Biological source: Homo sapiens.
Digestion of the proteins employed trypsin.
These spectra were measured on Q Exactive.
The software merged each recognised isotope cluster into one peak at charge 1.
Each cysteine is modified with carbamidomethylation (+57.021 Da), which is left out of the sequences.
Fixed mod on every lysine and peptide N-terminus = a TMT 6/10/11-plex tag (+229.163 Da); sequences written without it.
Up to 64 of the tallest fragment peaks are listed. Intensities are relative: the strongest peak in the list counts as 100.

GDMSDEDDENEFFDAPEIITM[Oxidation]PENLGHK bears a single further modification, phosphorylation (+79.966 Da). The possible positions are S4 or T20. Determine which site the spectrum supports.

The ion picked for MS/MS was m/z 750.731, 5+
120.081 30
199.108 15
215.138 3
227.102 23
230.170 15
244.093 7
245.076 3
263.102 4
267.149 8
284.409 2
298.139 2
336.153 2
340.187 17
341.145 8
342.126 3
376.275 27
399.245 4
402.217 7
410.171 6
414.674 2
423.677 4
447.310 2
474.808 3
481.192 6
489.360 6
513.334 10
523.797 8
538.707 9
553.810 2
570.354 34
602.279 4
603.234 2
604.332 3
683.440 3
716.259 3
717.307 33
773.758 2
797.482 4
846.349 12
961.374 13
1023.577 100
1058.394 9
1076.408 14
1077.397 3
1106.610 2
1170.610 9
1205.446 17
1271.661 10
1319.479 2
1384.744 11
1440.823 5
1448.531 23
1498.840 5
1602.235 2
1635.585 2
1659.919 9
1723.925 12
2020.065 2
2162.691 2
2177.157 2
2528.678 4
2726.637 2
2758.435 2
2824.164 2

The modification is assigned to S4: GDMS[Phospho]DEDDENEFFDAPEIITM[Oxidation]PENLGHK. Judged by y9 at 1271.661, y10 at 1384.744 and y13 at 1723.925, the fit is to S4 and not to T20.

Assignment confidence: 99%
Peak assignments: 120.081 imm. F, 199.108 int. PE-CO, 215.138 int. IT, 227.102 int. PE, 230.170 intact tag, 244.093 int. EN, 245.076 int. DE, 263.102 int. FD, 298.139 int. APE, 340.187 int. PEI, 341.145 int. PEN, 376.275 y1, 399.245 y5^2+, 402.217 b2, 410.171 int. FFD, 513.334 y2, 570.354 y3, 602.279 b4-H3PO4, 683.440 y4, 717.307 b5-H3PO4, 797.482 y5, 846.349 b6-H3PO4, 961.374 b7-H3PO4, 1023.577 y7, 1076.408 b8-H3PO4, 1106.610 y8-CH4SO, 1170.610 y8, 1205.446 b9-H3PO4, 1271.661 y9, 1319.479 b10-H3PO4, 1384.744 y10, 1448.531 b11-H3PO4, 1659.919 y13-CH4SO, 1723.925 y13